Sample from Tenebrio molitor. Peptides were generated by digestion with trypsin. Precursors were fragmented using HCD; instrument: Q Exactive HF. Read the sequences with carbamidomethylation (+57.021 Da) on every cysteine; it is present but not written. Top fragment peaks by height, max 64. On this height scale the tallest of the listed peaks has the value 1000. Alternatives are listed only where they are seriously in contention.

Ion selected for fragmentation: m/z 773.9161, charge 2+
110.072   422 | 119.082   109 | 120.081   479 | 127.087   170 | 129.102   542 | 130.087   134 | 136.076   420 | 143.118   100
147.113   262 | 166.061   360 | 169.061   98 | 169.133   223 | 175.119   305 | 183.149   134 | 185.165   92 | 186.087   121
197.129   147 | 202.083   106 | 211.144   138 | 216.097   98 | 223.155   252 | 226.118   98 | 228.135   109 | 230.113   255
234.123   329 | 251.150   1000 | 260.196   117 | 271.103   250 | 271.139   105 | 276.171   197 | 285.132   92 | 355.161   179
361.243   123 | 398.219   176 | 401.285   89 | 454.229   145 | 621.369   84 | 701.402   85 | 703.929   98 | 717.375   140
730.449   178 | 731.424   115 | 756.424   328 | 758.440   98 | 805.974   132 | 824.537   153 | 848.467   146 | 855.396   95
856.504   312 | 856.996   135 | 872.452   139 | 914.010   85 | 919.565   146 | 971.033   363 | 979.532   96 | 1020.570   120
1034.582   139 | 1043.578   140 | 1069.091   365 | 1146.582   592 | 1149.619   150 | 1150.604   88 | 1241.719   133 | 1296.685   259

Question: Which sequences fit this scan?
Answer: LHFDN(deam)GVAFALTLK
Estimated confidence: 98%

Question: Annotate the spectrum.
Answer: [(251.150, "b2"), (129.102, "y1-H2O"), (120.081, "imm. F"), (110.072, "imm. H"), (147.113, "y1"), (1296.685, "y12"), (223.155, "a2"), (398.219, "b3"), (1149.619, "y11"), (919.565, "y9"), (717.375, "y13++"), (1034.582, "y10"), (130.087, "y1-NH3"), (361.243, "y3"), (260.196, "y2"), (228.135, "int GVA"), (855.396, "b8")]

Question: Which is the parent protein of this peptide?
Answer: Glutathione transferase (GEV33_012118, A0A8J6H9E7), residues 100 to 113 (other genes whose proteins hold it: 1).